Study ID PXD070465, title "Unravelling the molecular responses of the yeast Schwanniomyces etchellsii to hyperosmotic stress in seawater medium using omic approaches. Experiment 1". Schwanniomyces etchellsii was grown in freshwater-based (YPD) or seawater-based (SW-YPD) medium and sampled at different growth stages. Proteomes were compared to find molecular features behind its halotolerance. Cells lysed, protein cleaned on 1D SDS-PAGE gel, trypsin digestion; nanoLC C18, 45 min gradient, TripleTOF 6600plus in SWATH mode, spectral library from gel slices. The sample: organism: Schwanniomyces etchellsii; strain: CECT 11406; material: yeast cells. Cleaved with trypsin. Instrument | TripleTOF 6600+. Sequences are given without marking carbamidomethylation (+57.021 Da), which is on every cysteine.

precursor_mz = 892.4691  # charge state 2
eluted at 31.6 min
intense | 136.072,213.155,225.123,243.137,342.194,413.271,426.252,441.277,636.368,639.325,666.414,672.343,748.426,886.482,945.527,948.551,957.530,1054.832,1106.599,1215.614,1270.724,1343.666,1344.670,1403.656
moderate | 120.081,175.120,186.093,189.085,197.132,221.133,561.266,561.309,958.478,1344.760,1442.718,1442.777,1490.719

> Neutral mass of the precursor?
Using (m/z − 1.00728) × 2, the mass is 1782.924 Da.

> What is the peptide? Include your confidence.
(+42.01)-SLVVQEEGSFQHILR
Est. probability: 99%

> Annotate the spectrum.
243.137 -> b2, 957.530 -> y8, 225.123 -> b2-H2O, 441.277 -> b4, 666.414 -> y5, 672.343 -> y11 2+, 1215.614 -> y10, 1343.666 -> y11, 1442.718 -> y12, 120.081 -> F immonium, 175.120 -> y1

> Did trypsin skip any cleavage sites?
No site was missed.

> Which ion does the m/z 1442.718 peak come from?
m/z: 1442.718 | Ion: y12 | Description: the last 12 residues (VQEEGSFQHILR), charge 1+